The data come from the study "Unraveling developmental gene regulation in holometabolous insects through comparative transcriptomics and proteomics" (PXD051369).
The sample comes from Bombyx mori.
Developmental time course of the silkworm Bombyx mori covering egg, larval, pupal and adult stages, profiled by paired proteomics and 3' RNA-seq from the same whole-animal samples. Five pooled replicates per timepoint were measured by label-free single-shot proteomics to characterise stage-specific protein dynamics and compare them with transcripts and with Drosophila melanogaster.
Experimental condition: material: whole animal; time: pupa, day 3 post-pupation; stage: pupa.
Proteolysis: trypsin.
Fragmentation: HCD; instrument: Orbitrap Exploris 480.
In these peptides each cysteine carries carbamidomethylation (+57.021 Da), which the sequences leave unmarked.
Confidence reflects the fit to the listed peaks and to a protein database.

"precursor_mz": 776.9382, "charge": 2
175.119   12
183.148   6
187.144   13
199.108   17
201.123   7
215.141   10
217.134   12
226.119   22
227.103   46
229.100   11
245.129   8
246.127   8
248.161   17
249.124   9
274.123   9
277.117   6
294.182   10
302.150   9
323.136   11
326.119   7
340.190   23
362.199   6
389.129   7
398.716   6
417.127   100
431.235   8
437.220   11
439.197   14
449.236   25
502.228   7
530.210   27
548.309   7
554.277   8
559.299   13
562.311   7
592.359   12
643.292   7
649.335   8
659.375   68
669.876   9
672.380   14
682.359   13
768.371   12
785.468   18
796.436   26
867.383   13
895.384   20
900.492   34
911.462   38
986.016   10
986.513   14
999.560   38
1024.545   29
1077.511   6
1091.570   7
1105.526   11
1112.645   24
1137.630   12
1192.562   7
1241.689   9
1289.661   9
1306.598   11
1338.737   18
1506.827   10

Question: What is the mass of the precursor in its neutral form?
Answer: 1551.862 Da, obtained as 2 × (m/z − 1.00728).

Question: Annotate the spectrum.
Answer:
- y1 +R, 175.119
- y3 +QQ, 431.235
- y4 +Q, 559.299
- y5 +I, 672.380
- y6 +L, 785.468
- y7 +D, 900.492
- y8 +V, 999.560
- y9 +I, 1112.645
- y10 +E, 1241.689
- y11 +P, 1338.737
- y11^2, 669.876
- b2 +IT, 215.141
- y9-NH3^2, 548.309
- b3-H2O, 294.182
- a2, 187.144
- int. PEI, 340.190

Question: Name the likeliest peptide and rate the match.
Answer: ITPEIVDLIQQQR (0.99)